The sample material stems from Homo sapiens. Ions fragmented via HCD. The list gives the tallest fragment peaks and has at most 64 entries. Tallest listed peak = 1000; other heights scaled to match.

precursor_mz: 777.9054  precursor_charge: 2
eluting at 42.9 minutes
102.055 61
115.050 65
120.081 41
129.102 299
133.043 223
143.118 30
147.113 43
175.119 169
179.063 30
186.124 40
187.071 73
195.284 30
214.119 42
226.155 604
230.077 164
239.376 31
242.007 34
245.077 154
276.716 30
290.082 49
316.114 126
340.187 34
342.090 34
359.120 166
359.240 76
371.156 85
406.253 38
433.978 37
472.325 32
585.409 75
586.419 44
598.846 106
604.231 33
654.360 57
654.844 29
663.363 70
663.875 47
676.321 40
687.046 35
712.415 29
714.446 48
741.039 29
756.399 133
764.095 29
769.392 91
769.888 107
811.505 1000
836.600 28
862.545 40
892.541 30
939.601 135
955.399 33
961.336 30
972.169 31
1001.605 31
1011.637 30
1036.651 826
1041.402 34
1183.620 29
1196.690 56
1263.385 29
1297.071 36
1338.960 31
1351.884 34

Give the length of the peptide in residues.
The peptide has 13 residues.

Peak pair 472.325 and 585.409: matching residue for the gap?
Observed difference: 113.084. Matching residue: leucine or isoleucine (L/I). Residue mass: 113.084.

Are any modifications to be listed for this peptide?
Yep: carbamylation on the N-terminus and carbamidomethylation on C4.

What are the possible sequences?
[+43.0058]-ADEC[+57.0215]PKPELLAIR (prob. 99%)

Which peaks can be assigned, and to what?
- 102.055: Imm-E
- 115.050: b1
- 133.043: Imm-C(cam)
- 175.119: y1
- 226.155: internal PK
- 230.077: b2
- 245.077: internal DE
- 290.082: internal EC[+57.0215]
- 340.187: internal PEL
- 359.120: b3
- 359.240: y3
- 406.253: y7++
- 472.325: y4
- 585.409: y5
- 598.846: y10++
- 654.360: y11-H2O++
- 663.363: y11++
- 714.446: y6
- 769.392: parent-NH3++
- 769.888: parent-NH3++ isotope
- 811.505: y7
- 939.601: y8
- 1036.651: y9
- 1196.690: y10

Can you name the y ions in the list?
y1, y3, y4, y5, y6, y7, y8, y9, y10 and y11.

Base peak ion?
m/z 811.505 is due to y7, that is, the last 7 residues (PELLAIR), charge 1+.

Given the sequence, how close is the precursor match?
Against the calculated m/z of 777.9009, the error is +5.8 ppm.

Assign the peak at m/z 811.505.
m/z 811.505: y7, the last 7 residues (PELLAIR), charge 1+.